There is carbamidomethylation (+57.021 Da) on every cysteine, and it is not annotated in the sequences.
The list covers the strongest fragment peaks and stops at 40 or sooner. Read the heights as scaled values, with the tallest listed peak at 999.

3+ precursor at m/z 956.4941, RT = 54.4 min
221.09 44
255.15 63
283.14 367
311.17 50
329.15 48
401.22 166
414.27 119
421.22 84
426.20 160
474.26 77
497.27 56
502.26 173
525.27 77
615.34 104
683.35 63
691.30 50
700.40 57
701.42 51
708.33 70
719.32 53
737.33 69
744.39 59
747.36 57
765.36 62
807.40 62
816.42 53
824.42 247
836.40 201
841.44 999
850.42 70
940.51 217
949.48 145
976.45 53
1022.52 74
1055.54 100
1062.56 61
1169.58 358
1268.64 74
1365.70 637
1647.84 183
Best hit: VLCATGYALISAPGQPVNDVPEITPER (confident, 99%)
PTMs: only the fixed ones
Mass error: +2.4 ppm
Matched intensity: 83%
Cleavages seen: 15 of 26
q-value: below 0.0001
Source protein: Arginine biosynthesis bifunctional protein ArgJ, mitochondrial (FUG_LOCUS356057, A0A4E9DVG6)
Protein positions: 727-753
Species: Gibberella zeae
Measured neutral mass: 2866.460 Da
Order not shown by the fragments: V1-Y7, S11-A12, P13-Q15, P25-R27
Ions assigned:
y3: 401.22
y4: 502.26
y5: 615.34
y6: 744.39
y7: 841.44
y7 2+: 421.22
y8: 940.51
y9: 1055.54
y10: 1169.58
y11: 1268.64
y12: 1365.70
y12 2+: 683.35
y15: 1647.84
y15 2+: 824.42
b7: 765.36
b8: 836.40
b9: 949.48
b10: 1062.56
b7-H2O: 747.36
internal-GY: 221.09
internal-PGQ: 283.14
internal-PVN: 311.17
internal-VND: 329.15
internal-PVND: 426.20
internal-PVNDV: 525.27

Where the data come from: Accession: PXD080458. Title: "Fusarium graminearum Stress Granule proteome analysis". Sample source (organism): Fusarium graminearum. Enzyme used for proteolysis: trypsin. Tandem mass spectra were obtained on Q Exactive.